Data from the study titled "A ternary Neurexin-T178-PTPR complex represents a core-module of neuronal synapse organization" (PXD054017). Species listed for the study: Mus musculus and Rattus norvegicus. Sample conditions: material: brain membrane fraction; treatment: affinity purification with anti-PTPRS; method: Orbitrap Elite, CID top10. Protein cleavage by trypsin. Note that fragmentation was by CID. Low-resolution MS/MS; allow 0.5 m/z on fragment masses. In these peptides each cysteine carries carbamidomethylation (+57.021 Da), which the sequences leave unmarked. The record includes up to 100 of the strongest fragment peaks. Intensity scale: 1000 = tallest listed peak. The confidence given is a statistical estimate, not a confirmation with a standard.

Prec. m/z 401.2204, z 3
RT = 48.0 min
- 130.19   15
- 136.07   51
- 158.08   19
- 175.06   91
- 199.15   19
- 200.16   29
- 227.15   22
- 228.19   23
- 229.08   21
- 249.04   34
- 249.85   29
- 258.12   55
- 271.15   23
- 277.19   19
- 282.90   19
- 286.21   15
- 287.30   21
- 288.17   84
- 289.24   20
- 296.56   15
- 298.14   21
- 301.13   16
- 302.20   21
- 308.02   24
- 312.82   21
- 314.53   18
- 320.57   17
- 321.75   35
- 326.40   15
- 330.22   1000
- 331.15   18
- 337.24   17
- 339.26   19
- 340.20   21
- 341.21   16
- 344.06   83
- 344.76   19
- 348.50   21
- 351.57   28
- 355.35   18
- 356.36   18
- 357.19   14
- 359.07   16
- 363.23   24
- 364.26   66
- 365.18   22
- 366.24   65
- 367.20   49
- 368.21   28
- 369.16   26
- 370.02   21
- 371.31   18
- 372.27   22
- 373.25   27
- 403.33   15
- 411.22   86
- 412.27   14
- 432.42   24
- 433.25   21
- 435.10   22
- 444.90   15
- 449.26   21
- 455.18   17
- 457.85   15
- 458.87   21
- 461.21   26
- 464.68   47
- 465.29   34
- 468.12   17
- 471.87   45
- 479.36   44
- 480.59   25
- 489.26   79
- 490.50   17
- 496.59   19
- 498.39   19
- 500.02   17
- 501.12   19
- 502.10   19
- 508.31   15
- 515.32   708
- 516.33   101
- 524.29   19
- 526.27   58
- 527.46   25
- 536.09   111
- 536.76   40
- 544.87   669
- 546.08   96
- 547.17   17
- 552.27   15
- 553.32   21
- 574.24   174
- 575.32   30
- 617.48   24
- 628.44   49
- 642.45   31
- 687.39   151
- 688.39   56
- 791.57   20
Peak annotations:
m/z 175.06: y1 +R
m/z 288.17: y2 +L
m/z 515.32: y4 +LN
m/z 258.12: y4^2
m/z 628.44: y5 +I
m/z 544.87: y8^2 +CHY
m/z 411.22: b3 +LCH
m/z 574.24: b4 +Y
m/z 687.39: b5 +I
m/z 344.06: b5^2
m/z 271.15: y2-17
m/z 136.07: imm. Y
m/z 412.27: b3+i
m/z 516.33: y4+i
m/z 575.32: b4+i
m/z 688.39: b5+i
Possible identities:
1. LCHYILNLR - very high
Chemical formula: C54H88N16O13S
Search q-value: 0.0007
Neutral mass: 1200.639 Da
Stretches of unproven order: C2-H3, L6-N7